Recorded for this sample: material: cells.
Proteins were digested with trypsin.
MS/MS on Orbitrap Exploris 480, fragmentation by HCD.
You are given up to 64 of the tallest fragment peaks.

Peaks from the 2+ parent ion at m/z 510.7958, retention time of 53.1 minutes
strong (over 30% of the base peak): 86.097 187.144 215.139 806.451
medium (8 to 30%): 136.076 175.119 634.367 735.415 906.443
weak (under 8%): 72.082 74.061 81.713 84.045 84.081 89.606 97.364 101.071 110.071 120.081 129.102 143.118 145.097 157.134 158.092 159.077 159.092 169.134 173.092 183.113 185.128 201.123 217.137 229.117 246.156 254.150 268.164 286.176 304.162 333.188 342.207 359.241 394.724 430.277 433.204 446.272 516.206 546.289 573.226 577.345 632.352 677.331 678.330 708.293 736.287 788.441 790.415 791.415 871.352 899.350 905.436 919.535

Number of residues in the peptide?
Peptide length = 10 residues.

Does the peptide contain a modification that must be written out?
No, nothing to report.

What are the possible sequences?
{"TLATGFALAR": "99%"}

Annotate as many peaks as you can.
a2 at 187.144, y8 at 806.451, imm(L/I) at 86.097, b2 at 215.139, y7 at 735.415, y6 at 634.367, y1 at 175.119, b3 at 286.176, y8-H2O at 788.441, y4 at 430.277, a1 at 74.061, y8-H2O++ at 394.724, y5 at 577.345, internal AT at 173.092, imm(F) at 120.081, internal LA-CO at 157.134, y3 at 359.241, internal LA at 185.128, internal AT-CO at 145.097, y1-NH3 at 158.092, y2 at 246.156, internal TG at 159.077, b3-H2O at 268.164, y9 at 919.535
Looks chimeric with: IDLMLEER (2+, m/z 509.77): b2 at 229.117, y2 at 304.162, y3 at 433.204, y4 at 546.289, y5 at 677.331, y6 at 790.415, y7 at 905.436